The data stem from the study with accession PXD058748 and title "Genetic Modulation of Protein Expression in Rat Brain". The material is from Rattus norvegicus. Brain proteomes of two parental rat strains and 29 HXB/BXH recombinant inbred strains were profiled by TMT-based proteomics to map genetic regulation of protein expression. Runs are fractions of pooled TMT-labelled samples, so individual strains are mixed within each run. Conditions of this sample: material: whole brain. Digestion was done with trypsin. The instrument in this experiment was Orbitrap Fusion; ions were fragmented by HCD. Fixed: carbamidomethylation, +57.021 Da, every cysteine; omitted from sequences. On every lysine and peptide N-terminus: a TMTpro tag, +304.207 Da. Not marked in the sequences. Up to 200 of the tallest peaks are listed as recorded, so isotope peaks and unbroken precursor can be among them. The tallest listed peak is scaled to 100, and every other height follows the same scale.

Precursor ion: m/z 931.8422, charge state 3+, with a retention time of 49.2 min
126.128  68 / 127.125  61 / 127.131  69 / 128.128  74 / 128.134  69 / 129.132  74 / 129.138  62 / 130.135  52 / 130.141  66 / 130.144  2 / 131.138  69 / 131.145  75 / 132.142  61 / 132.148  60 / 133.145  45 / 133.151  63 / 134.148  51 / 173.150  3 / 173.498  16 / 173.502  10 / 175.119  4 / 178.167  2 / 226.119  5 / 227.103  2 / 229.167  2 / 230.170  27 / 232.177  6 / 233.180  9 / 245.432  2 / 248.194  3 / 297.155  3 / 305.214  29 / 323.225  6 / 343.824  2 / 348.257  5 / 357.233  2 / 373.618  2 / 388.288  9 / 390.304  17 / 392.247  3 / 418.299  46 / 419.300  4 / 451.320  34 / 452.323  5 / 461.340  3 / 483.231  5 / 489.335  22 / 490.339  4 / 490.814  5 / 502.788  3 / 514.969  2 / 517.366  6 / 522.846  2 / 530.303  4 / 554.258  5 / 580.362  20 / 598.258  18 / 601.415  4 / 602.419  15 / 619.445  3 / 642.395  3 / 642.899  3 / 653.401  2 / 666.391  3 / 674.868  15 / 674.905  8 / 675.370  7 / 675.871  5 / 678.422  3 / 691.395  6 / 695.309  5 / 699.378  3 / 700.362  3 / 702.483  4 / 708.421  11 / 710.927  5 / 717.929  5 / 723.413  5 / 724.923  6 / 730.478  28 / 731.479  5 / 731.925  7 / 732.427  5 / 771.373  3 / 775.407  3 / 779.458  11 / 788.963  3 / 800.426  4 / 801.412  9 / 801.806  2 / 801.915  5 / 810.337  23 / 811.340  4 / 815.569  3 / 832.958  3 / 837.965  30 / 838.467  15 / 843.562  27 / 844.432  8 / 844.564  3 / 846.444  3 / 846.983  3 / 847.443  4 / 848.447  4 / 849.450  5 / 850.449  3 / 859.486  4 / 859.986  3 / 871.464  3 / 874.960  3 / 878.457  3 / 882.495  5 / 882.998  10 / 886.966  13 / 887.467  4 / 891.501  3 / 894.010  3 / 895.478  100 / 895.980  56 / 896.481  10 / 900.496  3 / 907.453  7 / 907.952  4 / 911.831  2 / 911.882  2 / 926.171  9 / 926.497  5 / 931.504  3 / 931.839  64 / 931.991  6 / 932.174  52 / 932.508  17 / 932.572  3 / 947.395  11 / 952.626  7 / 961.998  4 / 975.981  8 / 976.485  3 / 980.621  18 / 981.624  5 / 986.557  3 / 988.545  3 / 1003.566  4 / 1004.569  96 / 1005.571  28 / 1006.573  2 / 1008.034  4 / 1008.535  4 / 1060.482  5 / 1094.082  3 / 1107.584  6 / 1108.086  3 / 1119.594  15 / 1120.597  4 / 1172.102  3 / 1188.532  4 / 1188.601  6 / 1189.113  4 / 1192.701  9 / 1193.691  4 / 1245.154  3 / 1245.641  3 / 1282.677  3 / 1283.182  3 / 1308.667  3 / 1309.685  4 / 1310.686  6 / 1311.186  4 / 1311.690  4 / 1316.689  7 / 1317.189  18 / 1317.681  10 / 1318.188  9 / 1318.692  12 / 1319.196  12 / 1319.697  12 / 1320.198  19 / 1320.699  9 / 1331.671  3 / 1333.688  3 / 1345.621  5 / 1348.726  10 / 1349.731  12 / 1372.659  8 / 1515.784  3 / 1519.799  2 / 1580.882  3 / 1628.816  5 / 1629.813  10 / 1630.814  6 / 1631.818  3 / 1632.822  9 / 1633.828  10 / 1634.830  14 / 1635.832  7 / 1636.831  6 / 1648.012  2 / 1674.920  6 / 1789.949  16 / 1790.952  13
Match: LALQLHPDRNPDDPQAQEK 99%
Modifications: only the fixed ones | Monoisotopic mass: 2792.5066 Da | Backbone bonds with an ion: 15 of 18 | Taxon: Rattus norvegicus
Annotated peaks:
y1+	451.32
y2+	580.36
y3+	708.42
y4+	779.46
y6+	1004.57
y6++	502.79
y7+	1119.59
y9+	1331.67
y11++	801.41
y13++	907.45
y14++	975.98
b1+	418.30
b2+	489.34
b3+	602.42
b4+	730.48
b5+	843.56
b6+	980.62
b6++	490.81
b8+	1192.70
b9++	674.91
b10++	731.93
b12+	1674.92
b12++	837.97
b13+	1789.95
b13++	895.48
b15++	1008.03
b17++	1107.58
b18++	1172.10
y3-NH3+	691.40
y6-H2O+	986.56
b9-NH3++	666.39
b10-NH3++	723.41
b13-NH3++	886.97
a1+	390.30
a2+	461.34
a4+	702.48
a5+	815.57
a6+	952.63
p-NH3+++	926.17
p+++	931.84
int PQ	226.12
int PQA	297.16
int PDRN	483.23
int PQAQE	554.26
int PDRNPD	695.31
whole tag	305.21
reporter	126.13
reporter	127.13
reporter	127.13
reporter	128.13
reporter	128.13
reporter	129.13
reporter	129.14
reporter	130.14
reporter	130.14
reporter	130.14
reporter	131.14
reporter	131.15
reporter	132.14
reporter	132.15
reporter	133.15
reporter	133.15
reporter	134.15
b1+ isotope	419.30
y1+ isotope	452.32
b2+ isotope	490.34
b4+ isotope	731.48
b10++ isotope	732.43
y11++ isotope	801.92
b12++ isotope	838.47
b5+ isotope	844.56
b13-NH3++ isotope	887.47
b13++ isotope	895.98
b13++ 2nd isotope	896.48
y13++ isotope	907.95
p-NH3+++ isotope	926.50
p+++ isotope	932.17
p+++ 2nd isotope	932.51
y14++ isotope	976.49
b6+ isotope	981.62
y6+ isotope	1005.57
y6+ 2nd isotope	1006.57
b15++ isotope	1008.54
b17++ isotope	1108.09
y7+ isotope	1120.60
b13+ isotope	1790.95